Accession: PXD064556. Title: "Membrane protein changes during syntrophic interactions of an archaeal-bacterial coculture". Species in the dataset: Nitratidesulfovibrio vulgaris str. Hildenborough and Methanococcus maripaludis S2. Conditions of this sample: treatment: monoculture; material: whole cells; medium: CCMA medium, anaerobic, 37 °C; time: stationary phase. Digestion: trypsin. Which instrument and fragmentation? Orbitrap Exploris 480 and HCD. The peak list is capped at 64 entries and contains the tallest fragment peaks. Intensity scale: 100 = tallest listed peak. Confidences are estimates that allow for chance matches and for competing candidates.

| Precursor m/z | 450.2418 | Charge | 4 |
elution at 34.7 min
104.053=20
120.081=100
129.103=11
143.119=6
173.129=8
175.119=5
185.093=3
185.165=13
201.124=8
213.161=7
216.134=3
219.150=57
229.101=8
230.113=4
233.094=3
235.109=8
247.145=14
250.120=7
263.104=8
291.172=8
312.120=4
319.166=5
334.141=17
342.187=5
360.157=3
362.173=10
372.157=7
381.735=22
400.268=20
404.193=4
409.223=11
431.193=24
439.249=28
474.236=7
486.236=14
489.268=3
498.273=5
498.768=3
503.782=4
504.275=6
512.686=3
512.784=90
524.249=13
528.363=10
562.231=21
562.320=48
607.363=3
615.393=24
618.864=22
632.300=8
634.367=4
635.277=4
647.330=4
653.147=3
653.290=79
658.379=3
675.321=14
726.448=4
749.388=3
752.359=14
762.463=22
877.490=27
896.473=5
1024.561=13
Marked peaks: immonium M 104.05 | immonium F 120.08 | y1-18 129.10 | int. LV-28 185.17 | int. LV 213.16 | int. SK 216.13 | int. VF-28 219.15 | int. PM 229.10 | int. FS 235.11 | int. VF 247.15 | int. FD 263.10 | b3 334.14 | int. PML 342.19 | int. VFD 362.17 | y6^2 381.74 | y3 400.27 | b4 431.19 | y7^2 439.25 | y8-18^2 503.78 | y8-17^2 504.28 | y8^2 512.78 | y4 528.36 | b5 562.23 | y9^2 562.32 | y5 615.39 | y10^2 618.86 | b6 675.32 | y6 762.46 | y7 877.49 | y8 1024.56
Peptide: FADPMLVFDFSKPRK (0.99)
Modified residues: none
Formula: C85H128N20O21S
Error: +5.4 ppm
Explained intensity: 71%
Bonds covered: 10 of 14
Precursor neutral mass: 1796.938 Da
Termini: one end was not made by the enzyme
Order taken from the database: F1-D3, P13-K15